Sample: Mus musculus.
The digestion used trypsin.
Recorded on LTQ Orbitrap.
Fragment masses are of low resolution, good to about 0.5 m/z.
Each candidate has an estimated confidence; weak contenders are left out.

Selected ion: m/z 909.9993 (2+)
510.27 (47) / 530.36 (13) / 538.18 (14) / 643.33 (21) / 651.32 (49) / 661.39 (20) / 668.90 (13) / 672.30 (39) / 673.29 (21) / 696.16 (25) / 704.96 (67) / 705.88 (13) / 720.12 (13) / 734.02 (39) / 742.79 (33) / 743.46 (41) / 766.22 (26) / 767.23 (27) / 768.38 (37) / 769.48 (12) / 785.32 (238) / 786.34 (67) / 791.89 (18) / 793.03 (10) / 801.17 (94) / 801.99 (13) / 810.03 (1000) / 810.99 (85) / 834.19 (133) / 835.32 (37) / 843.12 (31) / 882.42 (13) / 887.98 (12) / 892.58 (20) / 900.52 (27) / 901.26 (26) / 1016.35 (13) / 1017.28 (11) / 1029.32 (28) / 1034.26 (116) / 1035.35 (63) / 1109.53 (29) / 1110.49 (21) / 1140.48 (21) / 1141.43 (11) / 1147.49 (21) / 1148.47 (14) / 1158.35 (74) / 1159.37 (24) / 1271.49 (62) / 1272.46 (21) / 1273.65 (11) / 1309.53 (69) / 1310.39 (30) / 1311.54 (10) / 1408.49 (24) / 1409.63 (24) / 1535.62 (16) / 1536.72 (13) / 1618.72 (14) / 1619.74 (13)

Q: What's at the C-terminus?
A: Lysine [K].

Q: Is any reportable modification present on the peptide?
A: Yes. Modification list: a heavy SILAC label on R11 and a heavy SILAC label on K15.

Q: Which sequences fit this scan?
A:
* TVPLHLEEDIR(+6)PEMK(+6) (near certain, 99%)

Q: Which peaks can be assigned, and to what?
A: 810.03 y13++, 785.32 y6, 834.19 b14++, 1034.26 b9, 801.17 y13-H2O++ or y13-NH3++, 1158.35 y9, 1309.53 b11, 786.34 y6 isotope, 704.96 y11++, 1035.35 b9 isotope, 1271.49 y10, 510.27 y4, 672.30 y5, 1310.39 b11 isotope, 1029.32 y8, 900.52 y7, 767.23 y6-H2O, 1409.63 y11 isotope, 1408.49 y11, 1159.37 y9 isotope, 1272.46 y10 isotope, 1140.48 y9-H2O, 1147.49 b10, 643.33 b6-H2O, 673.29 y5 isotope, 661.39 b6, 1535.62 b13, 1148.47 b10 isotope, 1536.72 b13 isotope

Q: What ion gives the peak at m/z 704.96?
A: Assignment for m/z 704.96: y11++, i.e. the last 11 residues (HLEEDIRPEMK), charge 2+.

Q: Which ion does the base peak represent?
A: At m/z 810.03 the ion is y13++, which denotes the last 13 residues (PLHLEEDIRPEMK), charge 2+.

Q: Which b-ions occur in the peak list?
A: b6, b9, b10, b11, b13 and b14.